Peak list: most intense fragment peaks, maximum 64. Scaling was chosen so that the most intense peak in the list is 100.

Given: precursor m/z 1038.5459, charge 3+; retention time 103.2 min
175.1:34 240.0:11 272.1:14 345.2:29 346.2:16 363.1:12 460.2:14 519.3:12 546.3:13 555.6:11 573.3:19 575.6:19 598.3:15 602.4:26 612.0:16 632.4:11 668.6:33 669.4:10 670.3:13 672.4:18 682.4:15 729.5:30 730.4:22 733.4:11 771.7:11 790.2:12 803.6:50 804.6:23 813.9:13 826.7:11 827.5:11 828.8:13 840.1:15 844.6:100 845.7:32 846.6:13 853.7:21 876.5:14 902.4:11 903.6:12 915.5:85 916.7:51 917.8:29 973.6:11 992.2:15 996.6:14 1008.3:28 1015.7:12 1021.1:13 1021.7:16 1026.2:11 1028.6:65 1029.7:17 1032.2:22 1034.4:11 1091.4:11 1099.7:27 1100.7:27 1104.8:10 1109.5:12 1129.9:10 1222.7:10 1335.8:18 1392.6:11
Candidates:
#1 VSVTENKYTSILMGTVQYAIAN(deam)GVLDAVR, 95%
Modifications: deamidation on N22; Formula: C137H225N35O45S; Calculated mass: 3112.6115 Da; Bonds covered: 13 of 28; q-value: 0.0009; Measured neutral mass: 3112.616 Da
Labelled peaks: 175.1 = y1; 345.2 = y3; 460.2 = y4; 555.6 = b10^2; 573.3 = y5; 612.0 = b11^2; 668.6 = b12^2; 672.4 = y6; 729.5 = y7; 844.6 = y8; 845.7 = y8 iso1; 853.7 = b16-18^2; 903.6 = b8-18; 915.5 = y9; 916.7 = y9 iso1; 1008.3 = b18^2; 1028.6 = y10; 1029.7 = y10 iso1; 1099.7 = y11; 1109.5 = b10; 1222.7 = b11; 1335.8 = b12

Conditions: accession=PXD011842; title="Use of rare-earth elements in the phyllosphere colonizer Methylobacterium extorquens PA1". Sample: Methylorubrum extorquens PA1. Experimental condition: strain: PA1; material: bacterial cells. Peptides were produced with trypsin as the protease. MS/MS on Orbitrap Fusion, fragmentation by HCD. Expect fragment mass errors of up to 0.5 m/z.